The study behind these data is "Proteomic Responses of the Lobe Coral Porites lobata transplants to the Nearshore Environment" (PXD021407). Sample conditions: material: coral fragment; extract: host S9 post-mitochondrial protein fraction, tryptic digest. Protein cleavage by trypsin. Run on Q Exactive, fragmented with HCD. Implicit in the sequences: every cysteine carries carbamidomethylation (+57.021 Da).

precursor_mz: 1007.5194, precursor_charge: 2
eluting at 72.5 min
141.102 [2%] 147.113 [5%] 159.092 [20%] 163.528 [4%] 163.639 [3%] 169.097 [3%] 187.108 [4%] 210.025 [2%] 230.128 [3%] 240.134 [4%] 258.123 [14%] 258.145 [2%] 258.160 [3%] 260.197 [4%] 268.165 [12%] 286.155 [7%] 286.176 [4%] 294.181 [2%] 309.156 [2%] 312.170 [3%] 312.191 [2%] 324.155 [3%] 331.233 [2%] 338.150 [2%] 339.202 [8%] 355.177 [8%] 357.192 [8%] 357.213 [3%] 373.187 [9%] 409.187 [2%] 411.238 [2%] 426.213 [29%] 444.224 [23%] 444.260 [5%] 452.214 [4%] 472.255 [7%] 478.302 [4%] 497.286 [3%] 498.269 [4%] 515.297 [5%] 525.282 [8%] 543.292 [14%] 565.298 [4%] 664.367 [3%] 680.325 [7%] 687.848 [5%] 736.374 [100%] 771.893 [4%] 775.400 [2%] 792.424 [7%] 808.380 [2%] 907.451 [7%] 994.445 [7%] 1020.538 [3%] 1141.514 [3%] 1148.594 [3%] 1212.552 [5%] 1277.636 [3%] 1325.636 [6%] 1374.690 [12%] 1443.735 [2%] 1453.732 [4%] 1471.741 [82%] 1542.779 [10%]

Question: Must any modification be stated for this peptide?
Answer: None.

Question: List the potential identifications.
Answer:
#1 VSVWAPPEQIDQGEFALK, probability 0.99

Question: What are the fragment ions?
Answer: y1 (147.113) | y2 (260.197) | y3 (331.233) | y4 (478.302) | y6 (664.367) | y7 (792.424) | y8 (907.451) | y9 (1020.538) | y10 (1148.594) | y11 (1277.636) | y12 (1374.690) | y12^2 (687.848) | y13 (1471.741) | y13^2 (736.374) | y14 (1542.779) | y14^2 (771.893) | b2 (187.108) | b3 (286.176) | b4 (472.255) | b5 (543.292) | y7-NH3 (775.400) | y13-H2O (1453.732) | b2-H2O (169.097) | b3-H2O (268.165) | b5-H2O (525.282) | a4 (444.260) | a5 (515.297) | int(WA-CO) (230.128) | int(WA) (258.123) | int(VW-CO) (258.160) | int(VW) (286.155) | int(PPE) (324.155) | int(WAP) (355.177) | int(VWA) (357.192) | int(SVW) (373.187) | int(SVWA) (444.224) | int(PPEQ) (452.214) | int(PPEQI) (565.298) | int(PPEQID) (680.325) | imm W (159.092)

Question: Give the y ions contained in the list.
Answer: y1, y2, y3, y4, y6, y7, y8, y9, y10, y11, y12, y13 and y14.

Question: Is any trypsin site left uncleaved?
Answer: Missed cleavages: none.

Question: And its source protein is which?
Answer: Aminopeptidase (PLOB_00050145, A0ABN8Q1J9), residues 333 to 350.